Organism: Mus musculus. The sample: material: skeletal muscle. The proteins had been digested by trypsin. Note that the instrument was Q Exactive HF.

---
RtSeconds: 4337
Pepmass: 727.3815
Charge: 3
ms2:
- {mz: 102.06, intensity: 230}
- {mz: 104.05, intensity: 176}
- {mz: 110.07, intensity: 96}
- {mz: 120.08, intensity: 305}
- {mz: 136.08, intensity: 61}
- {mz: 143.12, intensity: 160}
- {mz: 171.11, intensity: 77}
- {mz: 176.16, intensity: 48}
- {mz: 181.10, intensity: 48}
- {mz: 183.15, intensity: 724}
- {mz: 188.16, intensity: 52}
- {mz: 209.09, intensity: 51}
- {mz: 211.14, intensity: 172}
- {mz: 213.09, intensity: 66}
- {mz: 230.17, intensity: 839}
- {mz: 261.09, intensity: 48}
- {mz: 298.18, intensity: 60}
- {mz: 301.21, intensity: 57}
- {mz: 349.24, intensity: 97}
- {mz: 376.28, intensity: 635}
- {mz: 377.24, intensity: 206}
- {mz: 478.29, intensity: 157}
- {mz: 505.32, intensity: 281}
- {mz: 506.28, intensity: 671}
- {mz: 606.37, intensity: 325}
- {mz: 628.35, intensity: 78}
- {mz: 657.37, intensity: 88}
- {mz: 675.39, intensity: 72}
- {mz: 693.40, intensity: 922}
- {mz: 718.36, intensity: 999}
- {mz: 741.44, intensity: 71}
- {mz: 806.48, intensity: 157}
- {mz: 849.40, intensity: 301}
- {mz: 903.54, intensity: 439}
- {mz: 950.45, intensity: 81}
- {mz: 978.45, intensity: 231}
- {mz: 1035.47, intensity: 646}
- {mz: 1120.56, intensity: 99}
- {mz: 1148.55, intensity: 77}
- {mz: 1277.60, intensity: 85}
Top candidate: [TMT6plex]-FEPDMEGLEPISTEK[TMT6plex]
Confidence: 99%
Mods: a TMT 6/10/11-plex tag on the N-terminus and a TMT 6/10/11-plex tag on K15 | Chemical formula: C91[13C]8H156N18[15N]2O32S | Theoretical neutral mass: 2179.1124 Da | Explained intensity: 93% | Backbone bonds with an ion: 13 of 14 | Source protein: Cardiomyopathy-associated protein 5 (Cmya5, Q70KF4) | Protein positions: 451-465 | Order taken from the database: P3-D4
Peaks accounted for: 102.06 [E immonium], 104.05 [M immonium], 120.08 [F immonium], 143.12 [int(GL-CO)], 171.11 [int(GL)], 183.15 [int(PI-CO)], 211.14 [int(PI)], 213.09 [int(PD)], 230.17 [cleaved tag], 261.09 [int(ME)], 298.18 [int(PIS)], 349.24 [a1], 376.28 [y1], 377.24 [b1], 478.29 [a2], 505.32 [y2], 506.28 [b2], 606.37 [y3], 675.39 [y4-H2O], 693.40 [y4], 718.36 [b4], 806.48 [y5], 849.40 [b5], 903.54 [y6], 950.45 [a6], 978.45 [b6], 1035.47 [b7], 1120.56 [a8], 1148.55 [b8], 1277.60 [b9]